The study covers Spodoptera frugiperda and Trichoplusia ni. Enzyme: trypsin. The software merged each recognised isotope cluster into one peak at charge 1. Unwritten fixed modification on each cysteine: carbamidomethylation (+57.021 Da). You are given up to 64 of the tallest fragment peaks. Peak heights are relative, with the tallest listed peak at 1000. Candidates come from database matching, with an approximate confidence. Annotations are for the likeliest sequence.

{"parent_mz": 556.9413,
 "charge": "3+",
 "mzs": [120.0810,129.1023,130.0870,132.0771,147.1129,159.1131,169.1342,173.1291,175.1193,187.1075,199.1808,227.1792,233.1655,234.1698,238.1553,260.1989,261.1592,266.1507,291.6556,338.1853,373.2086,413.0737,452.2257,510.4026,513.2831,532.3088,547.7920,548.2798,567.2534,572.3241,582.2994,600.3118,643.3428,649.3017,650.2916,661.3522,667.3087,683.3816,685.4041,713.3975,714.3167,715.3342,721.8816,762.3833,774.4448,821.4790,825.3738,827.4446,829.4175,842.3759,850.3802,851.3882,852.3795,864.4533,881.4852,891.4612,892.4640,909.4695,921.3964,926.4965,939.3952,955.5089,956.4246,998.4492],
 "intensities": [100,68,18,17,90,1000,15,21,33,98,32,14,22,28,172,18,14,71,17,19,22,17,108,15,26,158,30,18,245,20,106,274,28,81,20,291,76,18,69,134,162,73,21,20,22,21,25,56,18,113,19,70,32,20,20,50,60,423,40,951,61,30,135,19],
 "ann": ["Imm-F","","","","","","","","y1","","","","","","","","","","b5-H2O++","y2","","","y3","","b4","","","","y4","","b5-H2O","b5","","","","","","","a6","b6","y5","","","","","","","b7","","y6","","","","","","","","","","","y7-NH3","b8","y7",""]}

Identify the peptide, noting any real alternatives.
IRDQSINQFDNYR, 0.99

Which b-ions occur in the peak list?
b4, b5, b6, b7 and b8.